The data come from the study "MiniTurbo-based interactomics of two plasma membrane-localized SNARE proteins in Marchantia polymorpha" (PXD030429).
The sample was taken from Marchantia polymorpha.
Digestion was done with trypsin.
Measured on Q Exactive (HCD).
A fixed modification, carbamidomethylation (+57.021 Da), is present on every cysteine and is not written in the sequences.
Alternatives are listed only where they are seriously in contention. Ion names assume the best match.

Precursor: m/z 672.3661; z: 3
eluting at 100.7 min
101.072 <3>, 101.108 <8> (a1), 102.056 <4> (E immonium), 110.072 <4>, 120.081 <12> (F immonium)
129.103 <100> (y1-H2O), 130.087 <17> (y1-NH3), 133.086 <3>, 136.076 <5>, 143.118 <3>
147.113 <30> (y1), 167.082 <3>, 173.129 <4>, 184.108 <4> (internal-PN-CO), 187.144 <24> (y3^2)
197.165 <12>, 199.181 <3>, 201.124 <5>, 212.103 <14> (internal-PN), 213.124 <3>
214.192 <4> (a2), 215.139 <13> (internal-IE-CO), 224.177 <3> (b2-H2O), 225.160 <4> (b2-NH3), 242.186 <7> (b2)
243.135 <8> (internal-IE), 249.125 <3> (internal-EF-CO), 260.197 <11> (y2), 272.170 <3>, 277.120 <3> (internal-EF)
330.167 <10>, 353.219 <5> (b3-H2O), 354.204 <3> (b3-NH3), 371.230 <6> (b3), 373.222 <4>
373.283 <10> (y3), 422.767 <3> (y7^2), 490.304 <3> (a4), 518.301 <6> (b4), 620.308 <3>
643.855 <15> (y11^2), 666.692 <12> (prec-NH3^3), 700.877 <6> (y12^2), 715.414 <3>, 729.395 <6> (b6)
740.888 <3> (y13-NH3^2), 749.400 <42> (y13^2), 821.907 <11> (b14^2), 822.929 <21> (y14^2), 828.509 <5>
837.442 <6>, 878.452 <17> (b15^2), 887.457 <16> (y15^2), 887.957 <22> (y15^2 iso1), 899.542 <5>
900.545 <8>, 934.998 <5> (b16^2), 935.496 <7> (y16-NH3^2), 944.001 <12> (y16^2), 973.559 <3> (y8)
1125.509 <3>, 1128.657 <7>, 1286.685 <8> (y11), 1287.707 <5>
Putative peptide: KIEFPNPSEESRLDILK
Estimated confidence: confident
Formula: C90H147N23O29
Theoretical neutral mass: 2014.0735 Da
Intensity explained: 83%
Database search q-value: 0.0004
Residues the ladder does not order: P7-E9, S11-D14